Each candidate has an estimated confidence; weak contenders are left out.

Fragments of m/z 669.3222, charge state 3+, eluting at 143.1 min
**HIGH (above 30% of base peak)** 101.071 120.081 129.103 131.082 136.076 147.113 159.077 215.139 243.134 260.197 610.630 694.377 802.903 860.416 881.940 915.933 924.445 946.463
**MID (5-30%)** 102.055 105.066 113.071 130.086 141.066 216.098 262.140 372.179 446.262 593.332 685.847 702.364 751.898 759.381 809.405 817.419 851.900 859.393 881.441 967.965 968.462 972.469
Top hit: ASQN(deam)SFRIEYDTFGELK (confident, 98%)
Modified residues: deamidation on N4
Mass error: +0.9 ppm
Matched intensity: 78%
Source protein: Fumarate hydratase, mitochondrial (FH, P07954)
Location: 45-61
Species: Homo sapiens
Peaks accounted for:
mz,ion
101.071,imm(Q)
102.055,imm(E)
120.081,imm(F)
129.103,y1-H2O
130.086,y1-NH3
131.082,a2
136.076,imm(Y)
141.066,b2-H2O
147.113,y1
159.077,b2
215.139,IE-CO internal
216.098,SQ internal
243.134,IE internal
260.197,y2
446.262,y4
593.332,y5
685.847,y11(2+)
694.377,y6
759.381,y12(2+)
802.903,y13(2+)
809.405,y7
851.900,y14-NH3(2+)
860.416,y14(2+)
915.933,y15-NH3(2+)
924.445,y15(2+)
967.965,y16(2+)
968.462,y16(2+) M+1
972.469,y8

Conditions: Organism(s): Homo sapiens. Experimental condition: method: Q Exactive, LC-MS/MS. Acquired with HCD fragmentation.